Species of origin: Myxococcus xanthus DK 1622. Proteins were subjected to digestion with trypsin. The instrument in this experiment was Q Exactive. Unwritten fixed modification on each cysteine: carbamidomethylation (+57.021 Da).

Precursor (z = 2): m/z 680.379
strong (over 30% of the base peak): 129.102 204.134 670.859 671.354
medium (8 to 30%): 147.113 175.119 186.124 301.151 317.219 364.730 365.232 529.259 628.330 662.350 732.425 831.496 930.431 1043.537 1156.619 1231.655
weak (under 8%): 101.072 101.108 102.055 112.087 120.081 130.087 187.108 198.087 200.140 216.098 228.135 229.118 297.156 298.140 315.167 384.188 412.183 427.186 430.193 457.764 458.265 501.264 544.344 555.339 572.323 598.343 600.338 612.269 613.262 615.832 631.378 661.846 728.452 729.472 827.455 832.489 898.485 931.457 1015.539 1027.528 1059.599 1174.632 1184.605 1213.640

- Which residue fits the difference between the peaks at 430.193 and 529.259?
  Between the peaks lies a gap of 99.066, matching valine (V), for which the residue mass is 99.068.

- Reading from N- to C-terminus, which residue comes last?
  Lysine, i.e. K.

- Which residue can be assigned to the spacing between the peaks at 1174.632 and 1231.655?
  Between the peaks lies a gap of 57.023, matching glycine (G), for which the residue mass is 57.021.

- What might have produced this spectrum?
  KGDEVVTSGGILGK, very strong

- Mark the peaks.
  [(147.11, "y1"), (204.13, "y2"), (317.22, "y3"), (544.34, "y6"), (631.38, "y7"), (732.43, "y8"), (831.50, "y9"), (1059.60, "y11"), (1174.63, "y12"), (1231.66, "y13"), (186.12, "b2"), (301.15, "b3"), (430.19, "b4"), (529.26, "b5"), (628.33, "b6"), (1043.54, "b11"), (1156.62, "b12"), (1213.64, "b13"), (129.10, "y1-H2O"), (130.09, "y1-NH3"), (187.11, "y2-NH3"), (412.18, "b4-H2O"), (101.11, "a1"), (501.26, "a5"), (600.34, "a6"), (1015.54, "a11"), (228.14, "internal GGI"), (315.17, "internal SGGI"), (102.06, "Imm-E")]